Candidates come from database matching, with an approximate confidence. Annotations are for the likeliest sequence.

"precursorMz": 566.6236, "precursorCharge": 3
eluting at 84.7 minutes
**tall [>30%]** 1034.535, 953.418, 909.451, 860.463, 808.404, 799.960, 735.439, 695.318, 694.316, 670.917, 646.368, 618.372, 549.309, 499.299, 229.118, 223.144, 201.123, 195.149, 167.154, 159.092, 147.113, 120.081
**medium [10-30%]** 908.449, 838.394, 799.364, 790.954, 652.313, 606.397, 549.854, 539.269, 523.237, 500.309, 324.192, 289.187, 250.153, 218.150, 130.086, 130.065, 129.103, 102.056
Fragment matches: immonium F = 120.081, b5 = 646.368, b4 = 499.299, y5 = 549.309, y8 = 953.418, y1 = 147.113, a5 = 618.372, immonium W = 159.092, b7 = 860.463, y6 = 652.313, y1-H2O = 129.103, y7 = 838.394, y1-NH3 = 130.086, b4++ = 250.153
Putative IDs:
1) RTIQFVDWCPTGFK, near certain, 99%
Mods: none; Elemental formula: C79H116N20O20S; Calculated monoisotopic mass: 1696.8395 Da; Matched intensity: 38%; Backbone bonds with an ion: 7 of 13; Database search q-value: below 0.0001; Neutral mass: 1696.849 Da

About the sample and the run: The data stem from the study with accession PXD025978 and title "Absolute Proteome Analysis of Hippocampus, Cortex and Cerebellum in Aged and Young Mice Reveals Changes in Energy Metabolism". The biological material was derived from Mus musculus. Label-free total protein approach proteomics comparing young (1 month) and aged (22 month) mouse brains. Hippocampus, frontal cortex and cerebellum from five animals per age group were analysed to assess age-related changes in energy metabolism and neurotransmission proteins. The sample: strain: C57BL/10J; extract: SDS lysate, MED FASP LysC and trypsin digest. The digesting enzyme was trypsin. Fragment spectra were generated by HCD and measured on Q Exactive HF.